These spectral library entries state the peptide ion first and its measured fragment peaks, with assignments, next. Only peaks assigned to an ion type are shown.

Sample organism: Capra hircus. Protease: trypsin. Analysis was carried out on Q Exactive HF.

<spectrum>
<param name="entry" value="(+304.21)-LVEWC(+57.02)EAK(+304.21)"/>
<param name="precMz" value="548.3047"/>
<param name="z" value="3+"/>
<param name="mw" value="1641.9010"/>
<msms>
<ion mz="102.055" h="258" annotation="immonium E"/>
<ion mz="133.043" h="302" annotation="immonium C(cam)"/>
<ion mz="159.091" h="1000" annotation="immonium W"/>
<ion mz="229.118" h="73" annotation="internal VE"/>
<ion mz="305.210" h="279" annotation="tag ion"/>
<ion mz="390.298" h="99" annotation="a(1)"/>
<ion mz="418.293" h="788" annotation="b(1)"/>
<ion mz="451.315" h="584" annotation="y(1)"/>
<ion mz="489.366" h="87" annotation="a(2)"/>
<ion mz="517.361" h="426" annotation="b(2)"/>
<ion mz="522.352" h="282" annotation="y(2)"/>
<ion mz="618.410" h="66" annotation="a(3)"/>
<ion mz="633.384" h="51" annotation="y(3)-H2O"/>
<ion mz="646.403" h="537" annotation="b(3)"/>
<ion mz="651.389" h="114" annotation="y(3)"/>
<ion mz="811.431" h="69" annotation="y(4)"/>
</msms>
</spectrum>
Match probability: 99%